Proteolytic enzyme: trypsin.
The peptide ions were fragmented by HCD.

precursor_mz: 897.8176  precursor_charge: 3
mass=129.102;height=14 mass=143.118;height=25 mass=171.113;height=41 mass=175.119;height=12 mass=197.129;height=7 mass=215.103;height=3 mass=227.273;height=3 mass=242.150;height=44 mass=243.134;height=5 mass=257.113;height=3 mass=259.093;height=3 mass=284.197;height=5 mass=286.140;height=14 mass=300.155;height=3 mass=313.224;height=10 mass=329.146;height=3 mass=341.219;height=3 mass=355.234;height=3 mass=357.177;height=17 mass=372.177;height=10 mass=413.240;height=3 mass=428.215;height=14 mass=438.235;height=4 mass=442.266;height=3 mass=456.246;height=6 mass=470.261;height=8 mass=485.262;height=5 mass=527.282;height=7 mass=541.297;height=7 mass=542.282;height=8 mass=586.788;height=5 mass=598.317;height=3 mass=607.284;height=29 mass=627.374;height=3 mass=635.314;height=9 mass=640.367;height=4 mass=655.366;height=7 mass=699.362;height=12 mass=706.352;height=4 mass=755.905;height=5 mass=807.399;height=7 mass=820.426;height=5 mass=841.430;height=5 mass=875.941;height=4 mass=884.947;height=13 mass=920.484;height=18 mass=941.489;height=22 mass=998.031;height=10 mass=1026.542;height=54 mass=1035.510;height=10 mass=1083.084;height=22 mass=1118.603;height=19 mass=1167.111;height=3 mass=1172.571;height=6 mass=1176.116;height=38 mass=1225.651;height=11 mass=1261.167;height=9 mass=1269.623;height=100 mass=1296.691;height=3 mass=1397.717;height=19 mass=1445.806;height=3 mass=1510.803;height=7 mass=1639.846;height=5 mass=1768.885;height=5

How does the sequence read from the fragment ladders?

Neutral precursor mass: 2690.431 Da, from m/z 897.8176 at charge 3+.

y series, read from the C-terminus, starting from water plus a proton (19.018):
y1 175.119: +156.101 = R
y 607.284: +432.165 = a stretch that the mass alone does not identify
y 706.352: +99.068 = V
y 807.399: +101.047 = T
y 920.484: +113.085 = L/I
y 1035.510: +115.026 = D
y 1172.571: +137.061 = H
y 1269.623: +97.052 = P
y 1397.717: +128.094 = K
y 1510.803: +113.086 = L/I
y 1639.846: +129.043 = E
y 1768.885: +129.039 = E
Step from the final y ion to the whole peptide (MH+): 922.55 = a stretch that the mass alone does not identify

b series, read from the N-terminus, beginning at a proton (1.007):
b2 171.113: +170.106 = possibly A + V, or G + L/I
b3 242.150: +71.037 = A
b4 341.219: +99.069 = V
b5 456.246: +115.027 = D
b6 527.282: +71.036 = A
b7 640.367: +113.085 = L/I

Joining the ladders at b 640.367 and y 1768.885: 283.19 = a stretch that the mass alone does not identify

Sequence with mass gaps: (170.106 Da)AVDAL(283.19 Da)EELKPHDLTV(432.165 Da)R. Leu and Ile weigh the same, so both are written L.

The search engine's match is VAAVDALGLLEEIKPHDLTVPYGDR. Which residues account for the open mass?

170.106: VA, 170.106 by calculation
283.19: GLL, 283.190 by calculation
432.165: PYGD, 432.164 by calculation
Its calculated mass is 2690.428 Da, and the precursor gives 2690.431.

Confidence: secure
What each peak is: 143.118: a2, 171.113: b2, 175.119: y1, 197.129: internal VP, 215.103: internal VD, 242.150: b3, 243.134: internal LE, 259.093: internal EE, 284.197: internal LGL, 286.140: internal AVD, 300.155: internal DAL, 313.224: a4, 341.219: b4, 355.234: internal ALGL, 357.177: internal AAVD, 372.177: internal LEE, 413.240: internal GLLE, 438.235: b5-H2O, 456.246: b5, 485.262: internal LLEE, 527.282: b6, 586.788: y10^2, 607.284: y5, 635.314: y11^2, 640.367: b7, 699.362: y12^2, 706.352: y6, 755.905: y13^2, 807.399: y7, 820.426: y14^2, 875.941: y15-H2O^2, 884.947: y15^2, 920.484: y8, 941.489: y16^2, 998.031: y17^2, 1026.542: y18^2, 1035.510: y9, 1083.084: y19^2, 1118.603: y20^2, 1167.111: y21-H2O^2, 1172.571: y10, 1176.116: y21^2, 1225.651: y22^2, 1261.167: y23^2, 1269.623: y11, 1296.691: y24^2, 1397.717: y12, 1510.803: y13, 1639.846: y14, 1768.885: y15